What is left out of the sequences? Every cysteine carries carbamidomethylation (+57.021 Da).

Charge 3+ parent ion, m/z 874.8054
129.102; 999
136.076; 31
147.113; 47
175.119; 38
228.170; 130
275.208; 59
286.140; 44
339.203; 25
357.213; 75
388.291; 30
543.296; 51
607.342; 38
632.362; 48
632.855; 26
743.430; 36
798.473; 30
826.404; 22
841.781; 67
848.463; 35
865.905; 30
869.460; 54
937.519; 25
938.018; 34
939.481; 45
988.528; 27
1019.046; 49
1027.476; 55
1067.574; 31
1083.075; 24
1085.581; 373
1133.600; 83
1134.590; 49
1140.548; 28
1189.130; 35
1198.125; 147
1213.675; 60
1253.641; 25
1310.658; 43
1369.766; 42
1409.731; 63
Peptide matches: {"VKETQYYDILGVKPSASPEEIKK": 0.99}
Formula: C119H192N28O38 | Monoisotopic mass: 2621.3952 Da | Precursor error: -0.3 ppm | Backbone bonds with an ion: 17 of 22
Explained peaks: 147.113 y1, 275.208 y2, 388.291 y3, 743.430 y6, 988.528 y9, 1085.581 y10, 543.296 y10^2, 1213.675 y11, 607.342 y11^2, 1369.766 y13, 798.473 y15^2, 937.519 y17^2, 1019.046 y18^2, 1083.075 y19^2, 1133.600 y20^2, 1198.125 y21^2, 841.781 y22^3, 228.170 b2, 357.213 b3, 1027.476 b8, 1140.548 b9, 1253.641 b10, 1310.658 b11, 1409.731 b12, 129.102 y1-H2O, 1067.574 y10-H2O, 339.203 b3-H2O, 136.076 immonium Y, 938.018 y17^2 iso1

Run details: Taxonomy: Homo sapiens. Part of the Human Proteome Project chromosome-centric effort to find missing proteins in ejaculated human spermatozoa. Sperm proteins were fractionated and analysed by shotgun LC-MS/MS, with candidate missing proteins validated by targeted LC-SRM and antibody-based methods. Peptides were generated by digestion with trypsin. The spectra were recorded with HCD fragmentation.